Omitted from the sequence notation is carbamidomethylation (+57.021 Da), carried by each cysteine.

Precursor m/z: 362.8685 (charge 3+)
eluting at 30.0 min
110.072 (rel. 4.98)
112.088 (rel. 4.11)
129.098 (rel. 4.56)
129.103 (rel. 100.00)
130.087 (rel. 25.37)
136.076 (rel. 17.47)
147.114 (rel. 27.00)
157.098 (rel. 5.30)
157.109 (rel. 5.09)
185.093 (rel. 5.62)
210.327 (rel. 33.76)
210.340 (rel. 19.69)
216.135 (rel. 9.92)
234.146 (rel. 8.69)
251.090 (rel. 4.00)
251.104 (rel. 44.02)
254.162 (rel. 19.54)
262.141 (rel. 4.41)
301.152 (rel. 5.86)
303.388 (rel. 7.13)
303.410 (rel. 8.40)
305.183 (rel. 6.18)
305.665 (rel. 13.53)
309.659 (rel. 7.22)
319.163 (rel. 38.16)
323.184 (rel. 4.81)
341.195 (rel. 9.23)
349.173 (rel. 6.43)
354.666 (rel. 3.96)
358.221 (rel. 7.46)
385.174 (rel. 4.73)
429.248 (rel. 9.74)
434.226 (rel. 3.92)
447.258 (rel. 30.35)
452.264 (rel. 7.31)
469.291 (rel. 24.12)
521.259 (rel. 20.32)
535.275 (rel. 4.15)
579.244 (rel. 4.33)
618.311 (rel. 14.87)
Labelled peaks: y_1 +K (147.114), y_2 +S (234.146), y_3 +A (305.183), y_4 +E (434.226), y_5 +S (521.259), y_6 +P (618.311), y_6++ (309.659), b_2 +RP (254.162), b_3 +S (341.195), b_4 +K (469.291), y_1-H2O (129.103), y_1-NH3 (130.087), y_2-H2O (216.135), b_3-H2O (323.184), b_4-NH3 (452.264), int. PSEA (385.174), Imm-R-NH3 (112.088)
Putative peptide: RPSKPSEASK, 75%
Neutral mass: 1085.584 Da

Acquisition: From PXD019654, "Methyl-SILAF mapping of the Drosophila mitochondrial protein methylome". Sample: Drosophila melanogaster. Proteins were cut into peptides with trypsin. The peptide ions were fragmented by HCD.